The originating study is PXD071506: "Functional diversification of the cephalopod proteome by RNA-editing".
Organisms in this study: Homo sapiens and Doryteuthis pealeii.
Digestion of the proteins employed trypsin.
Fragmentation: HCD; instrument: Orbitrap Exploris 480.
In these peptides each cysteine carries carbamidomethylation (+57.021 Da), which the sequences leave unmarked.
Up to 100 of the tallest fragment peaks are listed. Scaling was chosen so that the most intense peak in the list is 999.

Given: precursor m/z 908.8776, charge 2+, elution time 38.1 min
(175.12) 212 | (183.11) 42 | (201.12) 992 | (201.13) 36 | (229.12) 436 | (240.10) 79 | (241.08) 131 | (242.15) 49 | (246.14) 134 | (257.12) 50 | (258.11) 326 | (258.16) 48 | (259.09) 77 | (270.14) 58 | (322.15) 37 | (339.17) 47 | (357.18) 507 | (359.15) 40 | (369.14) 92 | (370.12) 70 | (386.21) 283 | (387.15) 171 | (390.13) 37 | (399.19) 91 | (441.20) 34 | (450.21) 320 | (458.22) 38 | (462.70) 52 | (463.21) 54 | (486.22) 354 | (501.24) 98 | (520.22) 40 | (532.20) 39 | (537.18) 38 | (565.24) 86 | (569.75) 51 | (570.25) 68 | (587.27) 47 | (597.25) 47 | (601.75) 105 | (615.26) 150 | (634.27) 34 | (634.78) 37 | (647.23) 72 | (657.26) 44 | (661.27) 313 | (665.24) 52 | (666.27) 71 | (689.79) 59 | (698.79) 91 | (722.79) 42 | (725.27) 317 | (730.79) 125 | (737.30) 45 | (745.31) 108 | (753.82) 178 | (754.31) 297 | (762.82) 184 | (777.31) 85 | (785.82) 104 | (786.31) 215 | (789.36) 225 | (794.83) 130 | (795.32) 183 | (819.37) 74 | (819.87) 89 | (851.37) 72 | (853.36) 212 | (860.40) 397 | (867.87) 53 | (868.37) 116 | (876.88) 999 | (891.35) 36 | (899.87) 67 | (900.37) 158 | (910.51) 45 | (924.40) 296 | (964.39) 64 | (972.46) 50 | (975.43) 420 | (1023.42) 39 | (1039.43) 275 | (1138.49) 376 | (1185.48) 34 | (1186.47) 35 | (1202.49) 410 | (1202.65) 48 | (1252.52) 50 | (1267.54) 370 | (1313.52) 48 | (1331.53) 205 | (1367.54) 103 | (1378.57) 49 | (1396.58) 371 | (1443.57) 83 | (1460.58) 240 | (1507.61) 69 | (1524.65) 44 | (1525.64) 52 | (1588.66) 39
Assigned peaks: 876.88 (precursor-CH4SO^2+) | 201.12 (a2) | 357.18 (b3) | 229.12 (b2) | 975.43 (y8-CH4SO) | 1202.49 (y9) | 860.40 (y7-CH4SO) | 1138.49 (y9-CH4SO) | 1396.58 (y11-CH4SO) | 1267.54 (y10-CH4SO) | 486.22 (b4) | 258.11 (int QQ(+0.98)) | 450.21 (y3) | 725.27 (y5) | 661.27 (y5-CH4SO) | 924.40 (y7) | 386.21 (y3-CH4SO) | 1039.43 (y8) | 1460.58 (y11) | 789.36 (y6-CH4SO) | 786.31 (y12-NH3^2+) | 175.12 (y1) | 853.36 (y6) | 1331.53 (y10) | 762.82 (y12-CH4SO^2+) | 795.32 (y12^2+ iso1) | 387.15 (int QQ(+0.98)E) | 900.37 (precursor-NH3^2+) | 615.26 (b5) | 241.08 (int Q(+0.98)E-H2O) | 794.83 (y12^2+) | 730.79 (y11^2+) | 601.75 (y9^2+) | 785.82 (y12-H2O^2+) | 1367.54 (b11) | 501.24 (y4-CH4SO) | 369.14 (int QQ(+0.98)E-H2O) | 698.79 (y11-CH4SO^2+) | 819.87 (y13-CH4SO^2+ iso1) | 565.24 (y4) | 259.09 (int Q(+0.98)E) | 819.37 (y13-CH4SO^2+) | 851.37 (y13^2+) | 666.27 (y10^2+) | 570.25 (y9-CH4SO^2+ iso1) | 899.87 (precursor-H2O^2+) | 964.39 (b8) | 463.21 (y7^2+ iso1) | 462.70 (y7^2+) | 569.75 (y9-CH4SO^2+) | 1252.52 (b10) | 242.15 (int IQ) | 258.16 (y2-CH4SO) | 1313.52 (y10-H2O) | 597.25 (b5-H2O) | 339.17 (b3-H2O) | 587.27 (a5) | 657.26 (y10-H2O^2+) | 520.22 (y8^2+) | 537.18 (int Q(+0.98)EYD) | 458.22 (a4) | 322.15 (y2) | 634.27 (y10-CH4SO^2+)
Proposed peptides:
1. DIQQ(+0.98)EYDAKCDQM(+15.99)R (very strong)
Formula: C72H113N21O30S2; Error: +0.2 ppm; Cleavages seen: 13 of 13; Order not fixed by the main ion series: none